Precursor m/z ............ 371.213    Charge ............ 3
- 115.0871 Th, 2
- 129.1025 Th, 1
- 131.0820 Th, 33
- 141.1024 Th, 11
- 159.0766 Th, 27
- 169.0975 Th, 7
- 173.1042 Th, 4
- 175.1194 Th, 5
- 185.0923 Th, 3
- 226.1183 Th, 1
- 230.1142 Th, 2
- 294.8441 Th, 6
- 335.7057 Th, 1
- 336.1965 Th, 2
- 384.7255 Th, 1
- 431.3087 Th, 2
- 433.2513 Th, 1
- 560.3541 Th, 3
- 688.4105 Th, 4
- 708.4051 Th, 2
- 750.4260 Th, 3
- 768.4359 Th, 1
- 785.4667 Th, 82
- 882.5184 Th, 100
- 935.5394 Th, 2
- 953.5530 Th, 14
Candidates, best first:
* SAAPPQEKKR, probability 0.99
Mods: none
Formula: C47H82N16O15
Explained intensity: 96%
Bond coverage: 7 of 9
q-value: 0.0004
Source protein: Calpastatin (CAST, P20810)
Protein positions: 270-279
Taxon: Homo sapiens
Observed mass: 1110.617 Da
Fragment assignments:
| m/z | ion |
|---|---|
| 131.0820 | a2+ |
| 141.1024 | internal AP-CO |
| 159.0766 | b2+ |
| 169.0975 | internal AP |
| 175.1194 | y1+ |
| 226.1183 | internal PQ |
| 230.1142 | b3+ |
| 294.8441 | y7+++ |
| 335.7057 | y5-H2O++ |
| 336.1965 | y5-NH3++ |
| 384.7255 | y6-NH3++ |
| 431.3087 | y3+ |
| 433.2513 | y7-NH3++ |
| 560.3541 | y4+ |
| 688.4105 | y5+ |
| 708.4051 | internal PPQEKK |
| 768.4359 | y6-NH3+ |
| 785.4667 | y6+ |
| 882.5184 | y7+ |
| 935.5394 | y8-H2O+ |
| 953.5530 | y8+ |

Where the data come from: The biological source of the sample is Homo sapiens. Conditions of this sample: extract: MHC class I immunoprecipitated peptides. Undigested sample; no protease applied. MS instrument: orbitrap.